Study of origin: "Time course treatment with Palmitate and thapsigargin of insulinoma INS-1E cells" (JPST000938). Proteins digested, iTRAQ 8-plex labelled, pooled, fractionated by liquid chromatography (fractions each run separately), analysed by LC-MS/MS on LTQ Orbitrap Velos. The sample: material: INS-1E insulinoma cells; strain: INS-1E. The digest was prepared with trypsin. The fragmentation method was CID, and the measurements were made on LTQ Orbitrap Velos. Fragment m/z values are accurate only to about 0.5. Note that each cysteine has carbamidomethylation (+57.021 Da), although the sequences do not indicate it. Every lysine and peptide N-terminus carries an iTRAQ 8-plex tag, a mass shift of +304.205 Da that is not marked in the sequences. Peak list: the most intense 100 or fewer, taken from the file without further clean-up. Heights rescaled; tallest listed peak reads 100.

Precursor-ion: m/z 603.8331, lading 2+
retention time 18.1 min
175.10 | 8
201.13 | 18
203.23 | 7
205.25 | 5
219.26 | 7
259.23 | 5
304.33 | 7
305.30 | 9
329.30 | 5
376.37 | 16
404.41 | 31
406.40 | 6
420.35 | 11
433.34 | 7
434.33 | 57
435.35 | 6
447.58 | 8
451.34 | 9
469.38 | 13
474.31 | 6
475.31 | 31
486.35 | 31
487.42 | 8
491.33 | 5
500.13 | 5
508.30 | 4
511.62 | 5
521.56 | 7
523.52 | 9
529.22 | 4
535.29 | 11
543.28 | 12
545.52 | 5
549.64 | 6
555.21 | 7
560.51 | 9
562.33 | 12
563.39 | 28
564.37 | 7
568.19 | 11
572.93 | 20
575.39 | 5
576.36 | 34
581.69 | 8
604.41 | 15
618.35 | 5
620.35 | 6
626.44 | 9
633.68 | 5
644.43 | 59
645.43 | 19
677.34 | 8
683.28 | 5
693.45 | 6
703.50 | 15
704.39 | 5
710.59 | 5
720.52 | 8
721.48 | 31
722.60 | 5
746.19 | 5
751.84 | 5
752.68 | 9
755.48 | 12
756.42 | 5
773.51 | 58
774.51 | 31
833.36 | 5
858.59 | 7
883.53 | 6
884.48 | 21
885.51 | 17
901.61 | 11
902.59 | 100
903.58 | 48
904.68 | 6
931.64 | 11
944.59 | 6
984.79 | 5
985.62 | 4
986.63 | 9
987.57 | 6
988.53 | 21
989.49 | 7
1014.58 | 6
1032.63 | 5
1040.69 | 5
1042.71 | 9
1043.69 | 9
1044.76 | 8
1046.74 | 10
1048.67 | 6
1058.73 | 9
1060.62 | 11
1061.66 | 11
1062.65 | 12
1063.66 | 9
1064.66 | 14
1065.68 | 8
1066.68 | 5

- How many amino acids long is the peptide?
  8 residues in total.

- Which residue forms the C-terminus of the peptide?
  R, arginine.

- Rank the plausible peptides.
  EEGTPLTR
Confidence: 0.99
Runners-up: -

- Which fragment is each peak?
  y1 at 175.10 | y2-NH3 at 259.23 | a1 at 406.40 | b1 at 434.33 | b1 iso1 at 435.35 | y4-NH3 at 469.38 | y4 at 486.35 | y4 iso1 at 487.42 | a2 at 535.29 | b2 at 563.39 | b2 iso1 at 564.37 | b3 at 620.35 | y6-H2O at 626.44 | y6 at 644.43 | y6 iso1 at 645.43 | a4 at 693.45 | b4-H2O at 703.50 | b4-H2O iso1 at 704.39 | b4 at 721.48 | b4 iso1 at 722.60 | y7-H2O at 755.48 | y7 at 773.51 | y7 iso1 at 774.51 | b6 at 931.64 | b7-H2O at 1014.58 | b7 at 1032.63

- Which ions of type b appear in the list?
  b1, b2, b3, b4, b6 and b7.